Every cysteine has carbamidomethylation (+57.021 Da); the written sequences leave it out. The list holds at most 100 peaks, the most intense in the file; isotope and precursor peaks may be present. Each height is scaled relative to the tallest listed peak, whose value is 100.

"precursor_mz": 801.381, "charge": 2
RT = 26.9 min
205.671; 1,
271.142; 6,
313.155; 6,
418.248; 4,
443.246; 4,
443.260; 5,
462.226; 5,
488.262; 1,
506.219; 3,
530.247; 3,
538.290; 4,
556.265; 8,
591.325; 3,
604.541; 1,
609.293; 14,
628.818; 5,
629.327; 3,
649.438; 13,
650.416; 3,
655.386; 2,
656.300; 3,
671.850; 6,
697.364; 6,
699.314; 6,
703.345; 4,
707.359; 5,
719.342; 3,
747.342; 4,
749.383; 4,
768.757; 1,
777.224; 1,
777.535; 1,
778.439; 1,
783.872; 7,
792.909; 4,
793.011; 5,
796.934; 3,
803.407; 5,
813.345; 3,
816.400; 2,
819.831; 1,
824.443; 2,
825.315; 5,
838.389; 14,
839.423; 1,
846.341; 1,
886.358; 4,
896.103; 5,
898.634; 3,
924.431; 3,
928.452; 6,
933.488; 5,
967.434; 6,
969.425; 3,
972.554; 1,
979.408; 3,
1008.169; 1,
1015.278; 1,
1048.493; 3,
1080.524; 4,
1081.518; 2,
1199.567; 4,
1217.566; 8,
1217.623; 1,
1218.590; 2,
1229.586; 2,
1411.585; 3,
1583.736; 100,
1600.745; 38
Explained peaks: y6 707.359, y7 838.389, y8 967.434, y9 1080.524, y10 1217.566, y10++ 609.293, y10-H2O 1199.567, b6-NH3 747.342, y9 iso1 1081.518
Match: QQQHLEMMSSLNR
Posterior probability: 90%
Mods: none; Molecular formula: C64H108N22O22S2; Theoretical neutral mass: 1600.7450 Da; Intensity explained: 16%; Backbone bonds with an ion: 5 of 12; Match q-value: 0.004; Source protein: Uncharacterized protein (CHLRE_18g749797v5, A0A2K3CNK3); Residues: 341-353; Order not fixed by the main ion series: M8-R13

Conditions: The digestion used trypsin. Instrument | Q Exactive.